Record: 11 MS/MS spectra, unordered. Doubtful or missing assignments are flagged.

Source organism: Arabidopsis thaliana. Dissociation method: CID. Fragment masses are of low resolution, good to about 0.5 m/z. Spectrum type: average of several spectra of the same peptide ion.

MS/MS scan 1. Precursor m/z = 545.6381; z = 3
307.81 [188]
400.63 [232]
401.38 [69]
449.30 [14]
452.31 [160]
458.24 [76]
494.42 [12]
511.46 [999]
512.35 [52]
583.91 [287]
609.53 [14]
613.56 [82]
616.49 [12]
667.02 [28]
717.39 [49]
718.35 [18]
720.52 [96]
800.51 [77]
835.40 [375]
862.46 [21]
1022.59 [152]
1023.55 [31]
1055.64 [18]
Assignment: (itraq8)-STNLDWYK(itraq8) - 90%
Modifications: an iTRAQ 8-plex tag on the N-terminus and an iTRAQ 8-plex tag on K8
Formula: C61[13C]14H115N17[15N]2O21
Calculated mass: 1633.8925 Da
Order taken from the database: S1-L4, Y7-K8
Peak annotations:
y_2++	307.81
y_3	800.51
y_3++	400.63
y_4++	458.24
b_4	720.52
b_5	835.40
b_6++	511.46
y_7-H2O++	613.56
b_7-H2O++	583.91

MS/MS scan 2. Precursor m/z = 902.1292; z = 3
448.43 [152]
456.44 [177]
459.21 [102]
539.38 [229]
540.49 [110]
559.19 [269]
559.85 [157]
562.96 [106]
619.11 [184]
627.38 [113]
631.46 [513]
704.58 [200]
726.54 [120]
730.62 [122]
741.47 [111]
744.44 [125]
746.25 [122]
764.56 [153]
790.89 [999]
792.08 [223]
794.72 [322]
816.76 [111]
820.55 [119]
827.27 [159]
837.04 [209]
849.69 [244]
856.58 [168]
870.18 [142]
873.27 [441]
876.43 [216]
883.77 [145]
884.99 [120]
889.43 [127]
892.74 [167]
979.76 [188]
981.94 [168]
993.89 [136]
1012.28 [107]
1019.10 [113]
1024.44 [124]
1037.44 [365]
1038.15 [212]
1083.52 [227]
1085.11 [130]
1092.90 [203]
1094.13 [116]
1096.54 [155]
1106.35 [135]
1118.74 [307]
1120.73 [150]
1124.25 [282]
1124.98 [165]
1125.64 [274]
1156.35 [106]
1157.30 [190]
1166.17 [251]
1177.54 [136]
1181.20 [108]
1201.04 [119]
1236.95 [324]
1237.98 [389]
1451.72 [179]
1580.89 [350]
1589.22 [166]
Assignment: (itraq8)-LGFDLESVASQEPDPALGN(deam)GGLGR - 90%
Modifications: an iTRAQ 8-plex tag on the N-terminus and deamidation on N19
Formula: C110[13C]7H186N31[15N]O41
Calculated mass: 2703.3658 Da
Order taken from the database: L1-E6, S7-Q11, P13-A16, G18-N19, G20-R24
Peak annotations:
y_5	459.21
y_7	631.46
y_8	744.44
y_12++	562.96
y_13++	627.38
b_6	979.76
b_12	1580.89
b_12++	790.89
b_17++	1037.44
b_9 or b_22++	1236.95
b_11 or y_15-NH3	1451.72

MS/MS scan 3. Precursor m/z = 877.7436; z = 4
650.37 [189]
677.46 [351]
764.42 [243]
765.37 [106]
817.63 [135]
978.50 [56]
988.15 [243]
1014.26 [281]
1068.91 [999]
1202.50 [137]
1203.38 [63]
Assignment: (itraq8)-GIM(ox)LGADQPVILHMLDIPPAAEALNGVK(itraq8) - 50% or (itraq8)-GIMLGADQPVILHM(ox)LDIPPAAEALNGVK(itraq8) - 5% or something else - 45%
The peaks do not settle the modification site.
Peak annotations (first sequence):
b_7	978.50
b_20++	1202.50
y_5-NH3	817.63
a_5	764.42

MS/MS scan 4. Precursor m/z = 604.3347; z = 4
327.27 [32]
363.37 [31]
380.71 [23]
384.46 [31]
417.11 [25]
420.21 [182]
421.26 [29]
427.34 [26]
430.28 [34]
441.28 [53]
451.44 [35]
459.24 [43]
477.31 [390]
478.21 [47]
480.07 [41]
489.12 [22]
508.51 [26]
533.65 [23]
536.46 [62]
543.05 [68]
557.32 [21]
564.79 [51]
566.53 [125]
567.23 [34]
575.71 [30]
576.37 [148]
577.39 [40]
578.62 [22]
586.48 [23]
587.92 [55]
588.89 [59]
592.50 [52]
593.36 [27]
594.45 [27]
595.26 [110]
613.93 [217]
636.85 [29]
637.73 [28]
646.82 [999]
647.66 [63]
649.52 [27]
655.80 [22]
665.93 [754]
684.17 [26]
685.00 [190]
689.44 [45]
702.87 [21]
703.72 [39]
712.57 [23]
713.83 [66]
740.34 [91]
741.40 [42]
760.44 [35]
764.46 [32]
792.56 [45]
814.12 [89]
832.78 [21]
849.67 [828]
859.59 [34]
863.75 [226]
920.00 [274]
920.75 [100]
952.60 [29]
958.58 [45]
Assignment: (itraq8)-MDK(itraq8)NSIDDVVLVGGSTR - 99%
Modifications: an iTRAQ 8-plex tag on the N-terminus and an iTRAQ 8-plex tag on K3
Formula: C88[13C]14H176N28[15N]2O34S
Calculated mass: 2413.3096 Da
Order taken from the database: M1-V9, S15-R17
Peak annotations:
y_3	363.37
y_4	420.21
y_5	477.31
y_6	576.37
y_7	689.44
b_9++	814.12
b_10++	863.75
b_11++	920.00
y_4 M+1	421.26
y_5 M+1	478.21
y_6 M+1	577.39

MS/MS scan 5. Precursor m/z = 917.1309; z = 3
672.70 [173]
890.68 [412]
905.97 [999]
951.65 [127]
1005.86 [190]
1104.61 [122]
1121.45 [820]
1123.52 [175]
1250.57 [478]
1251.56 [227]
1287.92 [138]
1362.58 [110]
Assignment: (itraq8)-FLGHNGEINTIQGNLNWM(ox)QSR - 40% or (itraq8)-FLGHNGEINTIQGNLNW(ox)MQSR - 20% or something else - 40%
The peaks do not settle the modification site.
Peak annotations (first sequence):
y_9	1121.45
y_11	1362.58
b_20++	1287.92
y_9-NH3	1104.61
y_11-H2O++	672.70
b_16-NH3++	1005.86

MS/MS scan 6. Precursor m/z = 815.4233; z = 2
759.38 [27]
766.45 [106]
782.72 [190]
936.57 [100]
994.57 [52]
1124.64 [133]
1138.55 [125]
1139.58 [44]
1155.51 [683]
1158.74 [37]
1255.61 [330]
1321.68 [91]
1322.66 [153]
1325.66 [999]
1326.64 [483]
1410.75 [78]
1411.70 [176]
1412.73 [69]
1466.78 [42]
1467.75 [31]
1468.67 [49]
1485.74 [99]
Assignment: (itraq8)-AVC(cam)TEAGMFALR - 90%
Modifications: an iTRAQ 8-plex tag on the N-terminus and carbamidomethylation on C3
Formula: C63[13C]7H116N19[15N]O20S2
Calculated mass: 1628.8321 Da
Order taken from the database: A1-V2, C3-A6, G7-M8, F9-R12
Peak annotations:
y_10	1155.51
b_6	936.57
b_8	1124.64
y_10-NH3	1138.55
y_10-NH3 M+1	1139.58

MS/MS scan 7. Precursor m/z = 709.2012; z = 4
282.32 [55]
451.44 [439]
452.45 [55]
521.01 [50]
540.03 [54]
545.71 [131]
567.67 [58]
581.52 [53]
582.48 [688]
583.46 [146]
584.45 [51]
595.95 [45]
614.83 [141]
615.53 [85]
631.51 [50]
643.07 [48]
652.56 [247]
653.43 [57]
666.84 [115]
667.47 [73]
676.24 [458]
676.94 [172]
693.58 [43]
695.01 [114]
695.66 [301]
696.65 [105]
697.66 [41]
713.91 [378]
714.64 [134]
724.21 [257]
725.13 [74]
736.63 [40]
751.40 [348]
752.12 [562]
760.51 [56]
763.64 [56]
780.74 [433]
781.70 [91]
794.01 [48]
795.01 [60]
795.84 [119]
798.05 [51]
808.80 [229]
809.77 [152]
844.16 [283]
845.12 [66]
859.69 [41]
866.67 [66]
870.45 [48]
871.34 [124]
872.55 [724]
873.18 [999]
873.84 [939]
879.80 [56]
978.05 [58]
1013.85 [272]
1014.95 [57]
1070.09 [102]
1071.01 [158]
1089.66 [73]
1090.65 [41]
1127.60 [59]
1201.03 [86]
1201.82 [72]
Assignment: (itraq8)-K(itraq8)VAILGAAGGIGQPLALLMK(itraq8) - 99%
Modifications: an iTRAQ 8-plex tag on the N-terminus, an iTRAQ 8-plex tag on K1 and an iTRAQ 8-plex tag on K20
Formula: C109[13C]21H229N32[15N]3O31S
Calculated mass: 2832.7755 Da
Order taken from the database: K1-L5, G6-A8, G12-Q13, P14-A16
Peak annotations:
y_1	451.44
y_2	582.48
y_3	695.66
y_7	1089.66
y_7++	545.71
y_12++	751.40
b_5++	567.67
b_10++	724.21
b_11++	780.74
b_13++	873.18
b_16++	1013.85
b_17++	1070.09
y_4 or a_2	808.80
y_1 M+1	452.45
y_2 M+1	583.46
y_3 M+1	696.65
y_7 M+1	1090.65

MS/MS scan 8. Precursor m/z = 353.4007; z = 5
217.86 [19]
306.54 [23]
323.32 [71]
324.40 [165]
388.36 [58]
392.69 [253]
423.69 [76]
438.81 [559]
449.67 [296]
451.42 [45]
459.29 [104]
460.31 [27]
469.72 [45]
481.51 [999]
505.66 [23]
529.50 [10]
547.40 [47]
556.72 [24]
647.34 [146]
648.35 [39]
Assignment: (itraq8)-QK(itraq8)NHGMHFR - 99%
Modifications: an iTRAQ 8-plex tag on the N-terminus and an iTRAQ 8-plex tag on K2
Formula: C63[13C]14H123N25[15N]2O18S
Calculated mass: 1761.9670 Da
Order taken from the database: Q1-K2, G5-M6, F8-R9
Peak annotations:
y_3	459.29
y_5	647.34
y_5++	324.40
y_6++	392.69
y_7++	449.67
b_7+++	481.51
y_3 M+1	460.31
y_5 M+1	648.35

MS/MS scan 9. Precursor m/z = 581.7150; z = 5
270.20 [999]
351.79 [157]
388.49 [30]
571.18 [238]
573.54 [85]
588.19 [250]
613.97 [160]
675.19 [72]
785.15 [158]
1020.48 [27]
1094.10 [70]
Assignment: (itraq8)-M(ox)TPTK(itraq8)PMVVETFSEYPPLGR - 30% or (itraq8)-MTPTK(itraq8)PM(ox)VVETFSEYPPLGR - 30% or something else - 40%
The peaks do not settle the modification site.
Peak annotations (first sequence):
y_5++	270.20
y_6++	351.79
y_18+++	785.15

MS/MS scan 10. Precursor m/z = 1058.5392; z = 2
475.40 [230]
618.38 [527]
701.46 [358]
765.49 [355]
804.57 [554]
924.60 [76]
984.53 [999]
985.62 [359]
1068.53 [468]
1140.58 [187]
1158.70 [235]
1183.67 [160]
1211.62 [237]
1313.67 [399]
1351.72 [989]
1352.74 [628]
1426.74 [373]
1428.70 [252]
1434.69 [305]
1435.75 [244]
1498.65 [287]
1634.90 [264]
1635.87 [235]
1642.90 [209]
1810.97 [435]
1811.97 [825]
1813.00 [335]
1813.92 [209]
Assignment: (itraq8)-GITIN(deam)TATVEYETENR - 90% or (itraq8)-LAEM(ox)PADSGYPAYLAAR - 5%
The fragments do not clearly separate these candidates.
Modifications: an iTRAQ 8-plex tag on the N-terminus and deamidation on N5
Formula: C83[13C]7H146N23[15N]O34
Calculated mass: 2115.0638 Da
Order taken from the database: G1-I2, T3-N5, T8-R16
Peak annotations (first sequence):
y_9	1140.58
y_10	1211.62
b_2	475.40
b_5	804.57
b_9-H2O	1158.70
b_14-NH3	1810.97

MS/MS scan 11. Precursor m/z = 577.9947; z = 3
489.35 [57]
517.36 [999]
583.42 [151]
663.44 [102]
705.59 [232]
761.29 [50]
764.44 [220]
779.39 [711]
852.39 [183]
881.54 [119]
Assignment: (itraq8)-IVFDTAPTGHTLR - 90%
Modifications: an iTRAQ 8-plex tag on the N-terminus
Formula: C71[13C]7H126N21[15N]O22
Calculated mass: 1730.9622 Da
Order taken from the database: I1-V2, F3-T5, A6-T8, G9-R13
Peak annotations:
y_5	583.42
y_8	852.39
b_2	517.36
y_7-NH3	764.44
b_4-H2O	761.29
b_10-H2O++	663.44
a_2	489.35
b_4 or b_12++	779.39